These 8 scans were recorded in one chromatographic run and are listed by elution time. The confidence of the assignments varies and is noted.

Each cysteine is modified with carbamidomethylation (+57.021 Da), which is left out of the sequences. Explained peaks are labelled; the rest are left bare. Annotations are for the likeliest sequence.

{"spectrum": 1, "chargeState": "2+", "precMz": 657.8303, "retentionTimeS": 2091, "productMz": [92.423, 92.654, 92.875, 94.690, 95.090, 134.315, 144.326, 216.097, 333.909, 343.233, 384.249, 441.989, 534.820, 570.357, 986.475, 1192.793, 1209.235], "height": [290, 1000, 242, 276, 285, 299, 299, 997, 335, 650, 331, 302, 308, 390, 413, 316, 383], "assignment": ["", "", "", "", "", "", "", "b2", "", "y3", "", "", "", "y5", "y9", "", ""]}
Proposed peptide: TNLDEGDVQPVK
Chance of being right: 0.90
Close rivals: none

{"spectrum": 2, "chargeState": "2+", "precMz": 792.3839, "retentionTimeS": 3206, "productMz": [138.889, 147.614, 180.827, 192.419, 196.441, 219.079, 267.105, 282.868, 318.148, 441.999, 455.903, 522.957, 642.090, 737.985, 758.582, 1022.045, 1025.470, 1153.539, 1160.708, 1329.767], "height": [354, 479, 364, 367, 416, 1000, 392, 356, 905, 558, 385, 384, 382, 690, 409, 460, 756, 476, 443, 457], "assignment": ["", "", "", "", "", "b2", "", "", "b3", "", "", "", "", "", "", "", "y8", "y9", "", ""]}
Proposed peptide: AM(ox)VLQGQCQEYLK
Chance of being right: 0.90
Close rivals: none

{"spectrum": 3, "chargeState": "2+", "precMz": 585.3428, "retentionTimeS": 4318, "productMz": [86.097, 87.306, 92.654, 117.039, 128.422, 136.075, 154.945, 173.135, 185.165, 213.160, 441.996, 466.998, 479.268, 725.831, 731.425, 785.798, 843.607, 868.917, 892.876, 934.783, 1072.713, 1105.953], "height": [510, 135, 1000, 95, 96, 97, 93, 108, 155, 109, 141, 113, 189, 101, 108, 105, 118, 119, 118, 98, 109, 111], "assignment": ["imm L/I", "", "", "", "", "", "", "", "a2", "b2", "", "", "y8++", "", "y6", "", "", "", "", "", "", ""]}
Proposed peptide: VLPEEITQLK
Chance of being right: 0.60
Close rivals: none of these [0.40]

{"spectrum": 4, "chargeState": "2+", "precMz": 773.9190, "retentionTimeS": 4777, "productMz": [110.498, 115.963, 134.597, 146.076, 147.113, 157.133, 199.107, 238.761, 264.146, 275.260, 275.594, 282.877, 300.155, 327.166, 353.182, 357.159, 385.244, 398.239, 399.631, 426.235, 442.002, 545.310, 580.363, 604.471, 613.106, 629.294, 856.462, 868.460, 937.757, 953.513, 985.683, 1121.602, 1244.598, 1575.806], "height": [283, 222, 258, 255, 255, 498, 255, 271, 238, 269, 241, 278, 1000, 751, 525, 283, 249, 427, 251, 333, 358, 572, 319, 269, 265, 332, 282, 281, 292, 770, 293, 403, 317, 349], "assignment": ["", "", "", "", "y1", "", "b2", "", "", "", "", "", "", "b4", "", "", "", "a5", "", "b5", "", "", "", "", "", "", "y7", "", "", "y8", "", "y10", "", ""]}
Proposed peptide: TPAGVPAPPEPLLCK
Chance of being right: 0.90
Close rivals: none

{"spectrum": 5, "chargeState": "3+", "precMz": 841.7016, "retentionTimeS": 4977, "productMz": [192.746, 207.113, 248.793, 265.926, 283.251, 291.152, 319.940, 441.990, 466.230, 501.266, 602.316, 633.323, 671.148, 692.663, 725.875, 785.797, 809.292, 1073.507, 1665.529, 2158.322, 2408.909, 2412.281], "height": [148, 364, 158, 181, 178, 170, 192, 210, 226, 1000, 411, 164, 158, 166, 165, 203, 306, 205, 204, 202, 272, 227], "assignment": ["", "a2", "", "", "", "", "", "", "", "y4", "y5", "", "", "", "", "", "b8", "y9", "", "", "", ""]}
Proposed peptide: AYSGDEDALNDAEVNGNWTPQEK
Chance of being right: 0.60
Close rivals: none of these [0.40]

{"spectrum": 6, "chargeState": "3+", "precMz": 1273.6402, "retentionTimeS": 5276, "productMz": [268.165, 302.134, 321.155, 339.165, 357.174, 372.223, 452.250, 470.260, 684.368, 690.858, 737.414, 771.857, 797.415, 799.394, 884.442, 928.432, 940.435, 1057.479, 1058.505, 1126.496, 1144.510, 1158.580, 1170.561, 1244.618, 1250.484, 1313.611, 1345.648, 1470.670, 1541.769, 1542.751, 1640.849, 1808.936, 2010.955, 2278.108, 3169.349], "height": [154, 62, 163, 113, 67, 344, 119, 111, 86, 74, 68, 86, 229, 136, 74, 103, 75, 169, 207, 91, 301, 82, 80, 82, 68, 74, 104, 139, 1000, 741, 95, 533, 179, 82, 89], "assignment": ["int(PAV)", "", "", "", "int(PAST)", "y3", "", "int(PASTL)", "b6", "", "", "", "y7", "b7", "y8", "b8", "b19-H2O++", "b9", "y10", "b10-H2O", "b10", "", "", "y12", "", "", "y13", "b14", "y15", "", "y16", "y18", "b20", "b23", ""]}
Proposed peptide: RVEIADDEESPASAAPASTLPAVPVTSVSSSPQAEPQK
Chance of being right: 0.90
Close rivals: none

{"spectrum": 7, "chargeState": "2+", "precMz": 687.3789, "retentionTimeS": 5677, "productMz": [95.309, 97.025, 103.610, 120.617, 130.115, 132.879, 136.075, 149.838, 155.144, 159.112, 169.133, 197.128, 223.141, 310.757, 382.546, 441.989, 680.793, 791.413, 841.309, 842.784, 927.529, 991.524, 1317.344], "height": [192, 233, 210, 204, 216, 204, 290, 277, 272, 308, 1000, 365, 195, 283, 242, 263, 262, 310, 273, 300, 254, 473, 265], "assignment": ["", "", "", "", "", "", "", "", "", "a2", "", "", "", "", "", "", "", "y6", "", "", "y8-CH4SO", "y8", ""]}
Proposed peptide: SVPVTVWM(ox)TPLK
Chance of being right: 0.60
Close rivals: none of these [0.40]

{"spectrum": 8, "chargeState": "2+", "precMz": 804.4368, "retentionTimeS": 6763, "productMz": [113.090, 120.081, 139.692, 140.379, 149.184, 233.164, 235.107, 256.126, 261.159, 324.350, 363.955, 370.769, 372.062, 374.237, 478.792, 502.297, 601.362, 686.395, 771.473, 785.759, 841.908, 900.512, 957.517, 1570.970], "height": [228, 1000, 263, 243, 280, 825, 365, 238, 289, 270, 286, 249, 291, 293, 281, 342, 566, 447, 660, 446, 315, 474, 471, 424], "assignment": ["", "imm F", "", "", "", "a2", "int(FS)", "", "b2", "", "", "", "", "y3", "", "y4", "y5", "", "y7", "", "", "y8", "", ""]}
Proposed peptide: LFSSSSVEGIVQNLK
Chance of being right: 0.90
Close rivals: none

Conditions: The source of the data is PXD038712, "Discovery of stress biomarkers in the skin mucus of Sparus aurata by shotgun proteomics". The sample was taken from Sparus aurata. Conditions of this sample: material: skin mucus; treatment: hypoxia. The digesting enzyme was trypsin. Data were collected on Q Exactive.